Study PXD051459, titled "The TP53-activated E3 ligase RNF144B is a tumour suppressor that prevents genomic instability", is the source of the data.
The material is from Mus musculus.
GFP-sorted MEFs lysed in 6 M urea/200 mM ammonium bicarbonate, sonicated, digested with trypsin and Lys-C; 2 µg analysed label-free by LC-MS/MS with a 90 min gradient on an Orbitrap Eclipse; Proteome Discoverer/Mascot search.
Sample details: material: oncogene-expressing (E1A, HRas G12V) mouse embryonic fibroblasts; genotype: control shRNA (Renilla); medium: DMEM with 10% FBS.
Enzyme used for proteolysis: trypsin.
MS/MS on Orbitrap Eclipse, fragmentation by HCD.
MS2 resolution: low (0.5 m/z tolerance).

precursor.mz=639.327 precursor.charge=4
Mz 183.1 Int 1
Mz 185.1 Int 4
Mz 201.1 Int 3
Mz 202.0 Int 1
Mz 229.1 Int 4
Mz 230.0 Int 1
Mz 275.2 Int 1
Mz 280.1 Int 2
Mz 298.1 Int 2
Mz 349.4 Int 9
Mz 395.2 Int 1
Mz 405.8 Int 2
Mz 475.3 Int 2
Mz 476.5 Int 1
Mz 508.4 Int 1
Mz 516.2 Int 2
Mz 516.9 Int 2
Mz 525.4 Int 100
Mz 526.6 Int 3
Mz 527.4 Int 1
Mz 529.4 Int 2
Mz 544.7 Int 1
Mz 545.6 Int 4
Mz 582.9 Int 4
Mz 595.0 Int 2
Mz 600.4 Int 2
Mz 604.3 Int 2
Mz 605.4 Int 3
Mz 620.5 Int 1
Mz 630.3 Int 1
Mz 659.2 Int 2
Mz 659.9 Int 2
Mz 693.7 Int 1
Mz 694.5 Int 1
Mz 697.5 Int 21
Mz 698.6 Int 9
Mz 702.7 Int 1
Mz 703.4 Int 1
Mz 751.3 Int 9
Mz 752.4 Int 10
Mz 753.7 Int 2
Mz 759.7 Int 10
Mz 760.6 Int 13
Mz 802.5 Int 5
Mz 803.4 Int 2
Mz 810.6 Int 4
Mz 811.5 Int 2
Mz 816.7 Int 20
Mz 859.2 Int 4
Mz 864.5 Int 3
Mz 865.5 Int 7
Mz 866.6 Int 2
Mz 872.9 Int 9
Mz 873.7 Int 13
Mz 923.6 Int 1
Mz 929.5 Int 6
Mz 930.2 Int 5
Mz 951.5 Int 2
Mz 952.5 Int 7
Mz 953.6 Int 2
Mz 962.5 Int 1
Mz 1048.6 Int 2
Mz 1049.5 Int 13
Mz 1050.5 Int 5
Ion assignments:
mz,ion
529.4,y5+
697.5,y7+
349.4,y7++
810.6,y8+
859.2,b7+
595.0,b10++
659.2,b11++
759.7,b13++
816.7,b14++
872.9,b15++
929.5,b16++
525.4,b4-H2O+
751.3,b13-NH3++ or b13-H2O++
698.6,y7+ isotope
811.5,y8+ isotope
Interpretation: RDRDNDSDDVESNLLLPAGIALR 0.99
Modified residues: none
Molecular formula: C105H176N34O40
Calculated mass: 2553.2783 Da
Explained intensity: 57%
Backbone bonds with an ion: 8 of 22
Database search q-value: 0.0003
From protein: Myoferlin (Myof, Q69ZN7)
Location: 334-356
Taxon: Mus musculus
Order not shown by the fragments: R1-S7, D8-V10, S12-N13, P17-A18, G19-R23